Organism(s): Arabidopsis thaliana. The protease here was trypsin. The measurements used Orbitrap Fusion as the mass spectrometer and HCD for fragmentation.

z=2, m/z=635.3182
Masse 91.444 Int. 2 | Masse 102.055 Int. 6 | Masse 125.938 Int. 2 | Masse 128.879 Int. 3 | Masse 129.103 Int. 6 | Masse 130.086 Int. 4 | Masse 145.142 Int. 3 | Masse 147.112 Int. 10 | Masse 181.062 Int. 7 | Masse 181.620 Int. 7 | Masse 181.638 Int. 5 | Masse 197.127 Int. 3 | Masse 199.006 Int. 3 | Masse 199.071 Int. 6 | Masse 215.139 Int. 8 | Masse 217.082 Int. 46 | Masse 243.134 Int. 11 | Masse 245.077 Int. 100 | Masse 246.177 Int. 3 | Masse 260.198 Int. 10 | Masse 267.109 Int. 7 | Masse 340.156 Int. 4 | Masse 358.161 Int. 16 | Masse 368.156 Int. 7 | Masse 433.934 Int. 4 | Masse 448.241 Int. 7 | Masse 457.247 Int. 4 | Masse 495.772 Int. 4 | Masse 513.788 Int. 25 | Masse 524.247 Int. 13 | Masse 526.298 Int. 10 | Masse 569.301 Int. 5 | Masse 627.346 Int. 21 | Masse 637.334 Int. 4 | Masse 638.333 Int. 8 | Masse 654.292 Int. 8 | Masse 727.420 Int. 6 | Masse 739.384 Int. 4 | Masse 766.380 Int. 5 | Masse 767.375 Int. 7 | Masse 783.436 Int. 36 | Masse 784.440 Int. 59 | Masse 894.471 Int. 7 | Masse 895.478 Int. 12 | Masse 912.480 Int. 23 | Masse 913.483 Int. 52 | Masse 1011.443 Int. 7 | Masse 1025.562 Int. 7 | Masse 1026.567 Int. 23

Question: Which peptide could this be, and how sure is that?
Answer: DELEGVTHELK (0.99)

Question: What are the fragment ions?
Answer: 147.112 = y1, 260.198 = y2, 526.298 = y4, 627.346 = y5, 783.436 = y7, 912.480 = y8, 1025.562 = y9, 245.077 = b2, 358.161 = b3, 129.103 = y1-H2O, 130.086 = y1-NH3, 894.471 = y8-H2O, 217.082 = a2, 215.139 = int. EL-CO, 243.134 = int. EL, 267.109 = int. HE, 368.156 = int. THE, 102.055 = immonium E

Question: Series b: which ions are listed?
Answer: b2 and b3.